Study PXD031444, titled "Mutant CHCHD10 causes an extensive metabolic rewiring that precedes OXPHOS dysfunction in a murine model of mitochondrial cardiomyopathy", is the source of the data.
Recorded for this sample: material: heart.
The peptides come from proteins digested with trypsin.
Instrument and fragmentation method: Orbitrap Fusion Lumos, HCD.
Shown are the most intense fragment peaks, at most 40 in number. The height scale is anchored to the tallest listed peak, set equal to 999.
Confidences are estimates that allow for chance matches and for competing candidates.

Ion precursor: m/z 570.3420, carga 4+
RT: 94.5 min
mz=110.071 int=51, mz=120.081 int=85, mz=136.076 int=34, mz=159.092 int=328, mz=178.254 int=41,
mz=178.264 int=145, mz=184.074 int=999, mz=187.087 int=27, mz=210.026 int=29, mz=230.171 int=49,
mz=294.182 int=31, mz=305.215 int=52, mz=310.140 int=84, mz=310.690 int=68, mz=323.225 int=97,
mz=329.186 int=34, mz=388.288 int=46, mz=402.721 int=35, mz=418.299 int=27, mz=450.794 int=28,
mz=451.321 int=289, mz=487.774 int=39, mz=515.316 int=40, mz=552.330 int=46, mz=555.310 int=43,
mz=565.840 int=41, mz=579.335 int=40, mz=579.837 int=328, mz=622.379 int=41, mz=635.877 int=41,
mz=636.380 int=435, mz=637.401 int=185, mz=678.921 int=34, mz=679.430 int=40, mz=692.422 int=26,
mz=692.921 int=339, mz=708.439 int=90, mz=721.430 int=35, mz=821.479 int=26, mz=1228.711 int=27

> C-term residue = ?
Lysine [K].

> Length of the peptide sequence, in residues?
10 residues.

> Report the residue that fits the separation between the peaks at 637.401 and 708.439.
Spacing 71.038 -> alanine (A), residue mass 71.037.

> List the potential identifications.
{"[+304.2071]-K[+304.2071]YEELLWAWK[+304.2071]": "high"}

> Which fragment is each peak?
y1 (451.321), y2 (637.401), y3 (708.439), b2++ (450.794), b3++ (515.316), b4++ (579.837), b5++ (636.380), b6++ (692.921), b8++ (821.479), y2-NH3++ (310.690), y6-NH3++ (552.330), parent-H2O++++ (565.840), imm. Y (136.076), imm. W (159.092), cleaved tag (305.215)

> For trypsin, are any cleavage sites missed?
The peptide has 1, after K1.

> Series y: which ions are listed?
y1, y2 and y3.

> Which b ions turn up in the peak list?
b2, b3, b4, b5, b6 and b8.

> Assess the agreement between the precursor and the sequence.
theoretical_mz=570.3409; error=+2.0 ppm.